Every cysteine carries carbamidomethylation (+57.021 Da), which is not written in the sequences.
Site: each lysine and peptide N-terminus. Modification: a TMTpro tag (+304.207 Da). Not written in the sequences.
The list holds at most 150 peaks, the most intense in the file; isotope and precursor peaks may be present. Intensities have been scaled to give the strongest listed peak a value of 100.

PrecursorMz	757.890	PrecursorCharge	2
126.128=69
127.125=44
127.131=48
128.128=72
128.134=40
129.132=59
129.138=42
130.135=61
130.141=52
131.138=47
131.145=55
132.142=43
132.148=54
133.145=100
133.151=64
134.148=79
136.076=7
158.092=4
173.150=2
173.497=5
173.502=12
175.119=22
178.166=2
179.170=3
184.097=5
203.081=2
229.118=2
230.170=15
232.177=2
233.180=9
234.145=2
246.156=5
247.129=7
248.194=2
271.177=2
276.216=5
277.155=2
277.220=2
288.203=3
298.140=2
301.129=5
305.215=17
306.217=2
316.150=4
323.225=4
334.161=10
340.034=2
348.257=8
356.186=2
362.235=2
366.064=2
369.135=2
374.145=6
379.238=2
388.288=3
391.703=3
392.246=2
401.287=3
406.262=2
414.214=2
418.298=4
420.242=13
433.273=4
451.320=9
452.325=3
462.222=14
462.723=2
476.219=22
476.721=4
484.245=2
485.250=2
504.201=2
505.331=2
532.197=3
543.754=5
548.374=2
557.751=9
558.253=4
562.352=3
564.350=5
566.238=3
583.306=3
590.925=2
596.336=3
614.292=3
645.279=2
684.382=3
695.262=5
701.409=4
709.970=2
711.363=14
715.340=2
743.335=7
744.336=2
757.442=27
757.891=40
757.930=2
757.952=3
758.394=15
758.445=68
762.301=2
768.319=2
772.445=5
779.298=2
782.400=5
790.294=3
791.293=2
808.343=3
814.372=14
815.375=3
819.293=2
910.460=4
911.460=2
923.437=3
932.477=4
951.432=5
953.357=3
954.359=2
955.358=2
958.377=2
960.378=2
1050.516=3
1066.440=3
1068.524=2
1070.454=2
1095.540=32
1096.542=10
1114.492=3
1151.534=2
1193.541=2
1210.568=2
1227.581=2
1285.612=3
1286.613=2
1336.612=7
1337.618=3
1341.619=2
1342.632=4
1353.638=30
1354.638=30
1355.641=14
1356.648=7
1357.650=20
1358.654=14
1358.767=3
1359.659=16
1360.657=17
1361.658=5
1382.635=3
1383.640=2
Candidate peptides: {"DYCAHYLIR": "99%"}
PTMs: only the fixed ones
Elemental formula: C62[13C]7H104N16[15N]2O18S
Calculated monoisotopic mass: 1513.7672 Da
Cleavages seen: 8 of 8
Ions assigned:
reporter ion	126.13
reporter ion	127.13
reporter ion	127.13
reporter ion	128.13
reporter ion	128.13
reporter ion	129.13
reporter ion	129.14
reporter ion	130.14
reporter ion	130.14
reporter ion	131.14
reporter ion	131.15
reporter ion	132.14
reporter ion	132.15
reporter ion	133.15
reporter ion	133.15
reporter ion	134.15
Y immonium	136.08
y1-17	158.09
y1	175.12
y2-17	271.18
y2	288.20
intact tag	305.22
intact tag isotope	306.22
CAH internal	369.14
a1	392.25
y3	401.29
HYL internal	414.21
b1	420.24
b5(2+)	476.22
b5(2+) isotope	476.72
AHYL internal	485.25
YCAH internal	532.20
b6(2+)	557.75
b6(2+) isotope	558.25
y4	564.35
b2	583.31
b7(2+)	614.29
y5-17	684.38
y5	701.41
a3	715.34
b3	743.34
b3 isotope	744.34
precursor(2+)	757.89
precursor(2+) isotope	758.39
y6	772.45
b4	814.37
b4 isotope	815.38
a5	923.44
y7	932.48
b5	951.43
y8	1095.54
y8 isotope	1096.54
b6	1114.49
b7	1227.58

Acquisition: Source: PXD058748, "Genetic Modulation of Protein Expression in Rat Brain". The specimen is from Rattus norvegicus. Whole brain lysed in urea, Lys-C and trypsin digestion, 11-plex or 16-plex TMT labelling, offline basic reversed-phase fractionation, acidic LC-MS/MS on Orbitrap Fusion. Recorded for this sample: material: whole brain. Digestion: trypsin. Acquisition details: instrument Orbitrap Fusion, fragmentation HCD.